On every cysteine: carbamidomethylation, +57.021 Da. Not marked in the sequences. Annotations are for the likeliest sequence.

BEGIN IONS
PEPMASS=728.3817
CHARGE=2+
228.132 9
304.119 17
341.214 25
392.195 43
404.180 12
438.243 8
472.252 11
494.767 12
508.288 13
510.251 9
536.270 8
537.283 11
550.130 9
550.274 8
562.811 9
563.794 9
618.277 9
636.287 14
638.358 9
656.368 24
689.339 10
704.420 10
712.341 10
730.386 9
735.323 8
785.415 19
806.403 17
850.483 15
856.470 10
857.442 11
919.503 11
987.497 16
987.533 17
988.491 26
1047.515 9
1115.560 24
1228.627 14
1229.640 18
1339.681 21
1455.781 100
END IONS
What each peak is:
228.132 → b2
341.214 → b3
472.252 → y4
638.358 → y6-H2O
656.368 → y6
785.415 → y7
987.497 → y9
1115.560 → y10
1228.627 → y11
1229.640 → y11 13C
1339.681 → y12-NH3
Sequence: VQLQMAELATSHK
Match confidence: 99%
PTMs: none
Molecular formula: C62H106N18O20S
Calculated monoisotopic mass: 1454.7551 Da
Protein match: Rab GTPase-binding effector protein 2 (Rabep2, Q91WG2)
Protein positions: 344-356
Species: Mus musculus
Residues whose order the peaks leave open: V1-Q2, M5-A6, L8-A9, T10-K13

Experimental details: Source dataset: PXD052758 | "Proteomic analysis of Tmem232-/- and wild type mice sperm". Material from Mus musculus was analysed. Sample conditions: material: sperm from caudal epididymis; time: 8 weeks old; multiplexed genotypes: Tmem232 knockout and wild type. Protease: trypsin. Mass spectrometer: timsTOF Pro. Note that fragments of known charge are reported as if singly charged.